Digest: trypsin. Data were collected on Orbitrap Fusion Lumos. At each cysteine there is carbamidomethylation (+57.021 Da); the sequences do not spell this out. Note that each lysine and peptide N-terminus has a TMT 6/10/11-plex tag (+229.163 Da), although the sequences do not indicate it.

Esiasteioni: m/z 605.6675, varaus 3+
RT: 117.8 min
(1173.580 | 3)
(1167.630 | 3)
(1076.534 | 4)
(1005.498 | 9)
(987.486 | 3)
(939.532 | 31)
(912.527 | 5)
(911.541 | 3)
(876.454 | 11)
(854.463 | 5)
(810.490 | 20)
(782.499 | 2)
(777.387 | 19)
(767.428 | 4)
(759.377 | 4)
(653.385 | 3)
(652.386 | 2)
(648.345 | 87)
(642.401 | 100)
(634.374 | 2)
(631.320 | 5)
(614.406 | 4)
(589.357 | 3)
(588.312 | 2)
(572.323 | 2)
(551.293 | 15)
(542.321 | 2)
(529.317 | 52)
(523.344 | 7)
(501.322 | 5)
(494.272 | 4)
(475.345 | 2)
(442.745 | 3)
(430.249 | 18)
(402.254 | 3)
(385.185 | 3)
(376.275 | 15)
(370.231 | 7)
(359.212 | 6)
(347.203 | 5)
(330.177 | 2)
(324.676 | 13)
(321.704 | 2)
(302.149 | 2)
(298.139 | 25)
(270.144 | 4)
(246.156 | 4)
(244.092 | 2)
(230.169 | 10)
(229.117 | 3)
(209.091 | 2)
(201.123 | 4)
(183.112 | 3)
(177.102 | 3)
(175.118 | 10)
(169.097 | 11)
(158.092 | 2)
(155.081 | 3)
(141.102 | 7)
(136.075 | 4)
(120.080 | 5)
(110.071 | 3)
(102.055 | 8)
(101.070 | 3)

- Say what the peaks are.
  175.12 y1 +R
246.16 y2 +A
347.20 y3 +T
494.27 y4 +F
551.29 y5 +G
648.35 y6 +P
324.68 y6^2
777.39 y7 +E
876.45 y8 +V
1005.50 y9 +E
1076.53 y10 +A
1173.58 y11 +P
359.21 b1 +E
430.25 b2 +A
529.32 b3 +V
642.40 b4 +L
810.49 b6 +PA
939.53 b7 +E
158.09 y1-NH3
330.18 y3-NH3
631.32 y6-NH3
759.38 y7-H2O
987.49 y9-H2O
402.25 a2
501.32 a3
614.41 a4
782.50 a6
911.54 a7
141.10 int PA-CO
155.08 int PG
169.10 int PA
201.12 int EV-CO
229.12 int EV
298.14 int PAE
302.15 int PGF
102.06 immonium E
120.08 immonium F
230.17 tag ion

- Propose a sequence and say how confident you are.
  EAVLPAEVEPGFTAR (firm, 99%)

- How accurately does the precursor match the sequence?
  Calculated m/z 605.6665 implies an error of +1.6 ppm.

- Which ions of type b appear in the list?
  b1, b2, b3, b4, b6 and b7.